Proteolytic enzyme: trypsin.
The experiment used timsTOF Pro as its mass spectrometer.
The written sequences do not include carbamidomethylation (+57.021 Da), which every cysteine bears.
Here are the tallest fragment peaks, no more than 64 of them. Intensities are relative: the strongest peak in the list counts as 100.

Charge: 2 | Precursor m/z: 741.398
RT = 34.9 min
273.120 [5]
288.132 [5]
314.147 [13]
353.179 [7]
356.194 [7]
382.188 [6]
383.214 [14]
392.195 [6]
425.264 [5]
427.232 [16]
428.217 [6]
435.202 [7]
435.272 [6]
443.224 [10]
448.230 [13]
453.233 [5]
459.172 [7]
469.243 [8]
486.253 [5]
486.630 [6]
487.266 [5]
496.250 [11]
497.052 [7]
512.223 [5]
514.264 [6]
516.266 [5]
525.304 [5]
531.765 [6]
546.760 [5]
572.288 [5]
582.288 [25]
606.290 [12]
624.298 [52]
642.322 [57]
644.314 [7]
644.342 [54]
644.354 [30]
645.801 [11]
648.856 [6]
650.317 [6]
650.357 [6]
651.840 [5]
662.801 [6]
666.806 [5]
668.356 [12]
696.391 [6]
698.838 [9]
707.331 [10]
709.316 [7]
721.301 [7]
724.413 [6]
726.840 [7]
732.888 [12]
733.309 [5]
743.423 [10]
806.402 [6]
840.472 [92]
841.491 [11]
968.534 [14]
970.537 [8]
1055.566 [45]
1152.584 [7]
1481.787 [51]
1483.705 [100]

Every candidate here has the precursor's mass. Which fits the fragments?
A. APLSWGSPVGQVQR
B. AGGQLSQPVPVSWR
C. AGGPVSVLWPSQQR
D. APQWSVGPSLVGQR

Answer B: AGGQLSQPVPVSWR. Counting the matched b and y ions gives 0 for A, 11 for B, 2 for C and 0 for D.

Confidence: 99%
What each peak is:
314.147 b4
356.194 internal-GGQL
427.232 b5
448.230 y3
496.250 b6-H2O
514.264 b6
642.322 b7
644.354 y5
648.856 y11^2
732.888 prec-NH3^2
743.423 y6
840.472 y7
968.534 y8
1055.566 y9
1481.787 prec